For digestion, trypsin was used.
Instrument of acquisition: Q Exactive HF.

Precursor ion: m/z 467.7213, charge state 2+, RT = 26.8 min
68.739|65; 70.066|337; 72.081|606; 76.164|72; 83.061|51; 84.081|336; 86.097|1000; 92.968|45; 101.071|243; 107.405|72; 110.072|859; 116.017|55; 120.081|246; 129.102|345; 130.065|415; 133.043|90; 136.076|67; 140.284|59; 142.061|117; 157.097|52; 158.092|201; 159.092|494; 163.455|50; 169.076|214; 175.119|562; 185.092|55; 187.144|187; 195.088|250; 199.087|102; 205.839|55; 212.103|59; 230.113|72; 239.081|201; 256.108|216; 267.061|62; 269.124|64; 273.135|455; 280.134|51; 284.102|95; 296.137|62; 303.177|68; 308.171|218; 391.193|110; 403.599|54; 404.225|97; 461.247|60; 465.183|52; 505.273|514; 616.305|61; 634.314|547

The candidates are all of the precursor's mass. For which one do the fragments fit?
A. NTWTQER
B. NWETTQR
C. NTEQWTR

B, sequence NWETTQR.

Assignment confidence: confident
Fragment ions:
- y1, 175.12
- y2, 303.18
- y3, 404.23
- y4, 505.27
- y5, 634.31
- y1-NH3, 158.09
- y5-H2O, 616.31
- b2-NH3, 284.10
- a2, 273.14
- Q immonium, 101.07
- W immonium, 159.09